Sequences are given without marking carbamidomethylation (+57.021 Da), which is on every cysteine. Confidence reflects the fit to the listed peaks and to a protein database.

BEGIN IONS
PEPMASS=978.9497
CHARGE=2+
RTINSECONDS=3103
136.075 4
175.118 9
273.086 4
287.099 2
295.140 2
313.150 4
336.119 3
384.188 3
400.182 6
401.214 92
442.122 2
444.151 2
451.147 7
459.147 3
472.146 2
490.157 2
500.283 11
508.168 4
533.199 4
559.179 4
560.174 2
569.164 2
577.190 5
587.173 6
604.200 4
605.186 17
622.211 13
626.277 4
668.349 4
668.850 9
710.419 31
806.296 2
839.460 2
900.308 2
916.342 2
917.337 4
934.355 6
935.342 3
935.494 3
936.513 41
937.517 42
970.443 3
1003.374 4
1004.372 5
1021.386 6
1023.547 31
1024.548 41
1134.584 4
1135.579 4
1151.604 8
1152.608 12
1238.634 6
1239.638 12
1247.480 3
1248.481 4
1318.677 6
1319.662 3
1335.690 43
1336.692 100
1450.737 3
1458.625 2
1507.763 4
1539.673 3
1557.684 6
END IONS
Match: YGDDGNPSQSPEPLVPER
Certainty: confident
Other contenders: none close
Modifications: none | Error: -0.6 ppm | Explained intensity: 64% | Cleavages seen: 13 of 17 | Protein match: ABC transporter I member 11 (KIW84_035469, A0A9D4Y1D5) | Neutral mass: 1955.885 Da
Peak annotations:
- Y immonium, 136.075
- y1+, 175.118
- DGN internal, 287.099
- PSQ-H2O internal, 295.140
- PSQ internal, 313.150
- b3+, 336.119
- y3-NH3+, 384.188
- PSQS internal, 400.182
- y3+, 401.214
- b4+, 451.147
- b5-H2O+, 490.157
- y4+, 500.283
- b5+, 508.168
- b6-H2O+, 604.200
- b6-NH3+, 605.186
- b6+, 622.211
- PSQSPE internal, 626.277
- y12++, 668.349
- y6+, 710.419
- b8+, 806.296
- y7+, 839.460
- b9-H2O+, 916.342
- b9+, 934.355
- y8+, 936.513
- y8+ iso1, 937.517
- precursor-NH3++, 970.443
- b10-H2O+, 1003.374
- b10-H2O+ iso1, 1004.372
- b10+, 1021.386
- y9+, 1023.547
- y10-NH3+, 1134.584
- y10-NH3+ iso1, 1135.579
- y10+, 1151.604
- y11+, 1238.634
- b12+, 1247.480
- b12+ iso1, 1248.481
- y12+, 1335.690

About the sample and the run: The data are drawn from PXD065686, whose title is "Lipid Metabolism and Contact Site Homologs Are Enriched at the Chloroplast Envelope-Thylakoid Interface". Species sampled: Lathyrus oleraceus. Sample conditions: material: chloroplast membrane fraction; extract: sucrose gradient membrane fraction, in-gel tryptic digest. Digestion protease: trypsin. Instrument of acquisition: Orbitrap Eclipse.